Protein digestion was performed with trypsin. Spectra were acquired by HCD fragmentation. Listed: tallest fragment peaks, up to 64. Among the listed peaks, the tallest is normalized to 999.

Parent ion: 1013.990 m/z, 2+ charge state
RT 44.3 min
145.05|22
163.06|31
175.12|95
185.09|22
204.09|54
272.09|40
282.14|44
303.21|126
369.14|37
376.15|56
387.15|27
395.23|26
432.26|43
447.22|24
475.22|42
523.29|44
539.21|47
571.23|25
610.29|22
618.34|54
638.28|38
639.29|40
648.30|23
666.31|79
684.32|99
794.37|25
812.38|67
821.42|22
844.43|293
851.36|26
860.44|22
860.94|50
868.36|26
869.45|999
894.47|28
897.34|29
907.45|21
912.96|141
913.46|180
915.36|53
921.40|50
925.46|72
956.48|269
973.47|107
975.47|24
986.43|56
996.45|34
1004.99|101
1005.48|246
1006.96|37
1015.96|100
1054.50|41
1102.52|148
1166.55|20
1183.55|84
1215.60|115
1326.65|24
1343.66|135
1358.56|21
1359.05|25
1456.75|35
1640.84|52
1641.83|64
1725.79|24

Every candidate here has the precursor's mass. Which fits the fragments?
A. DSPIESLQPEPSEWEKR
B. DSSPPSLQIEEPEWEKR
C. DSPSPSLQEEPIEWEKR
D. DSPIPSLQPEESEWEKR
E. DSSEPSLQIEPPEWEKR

B = DSSPPSLQIEEPEWEKR.

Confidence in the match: very strong, 99%
Fragment assignments: 175.12: y1, 303.21: y2, 432.26: y3, 618.34: y4, 844.43: y6, 973.47: y7, 1102.52: y8, 1215.60: y9, 1343.66: y10, 1456.75: y11, 869.45: y14²⁺, 912.96: y15²⁺, 956.48: y16²⁺, 387.15: b4, 571.23: b6, 684.32: b7, 812.38: b8, 925.46: b9, 1054.50: b10, 1183.55: b11, 860.44: y14-H2O²⁺, 860.94: y14-NH3²⁺, 272.09: b3-H2O, 369.14: b4-H2O, 666.31: b7-H2O, 794.37: b8-H2O, 907.45: b9-H2O, 1004.99: p-H2O²⁺, 1005.48: p-NH3²⁺, 185.09: int SP, 282.14: int SPP, 395.23: int PPSL, 523.29: int PPSLQ, 913.46: y15²⁺ 13C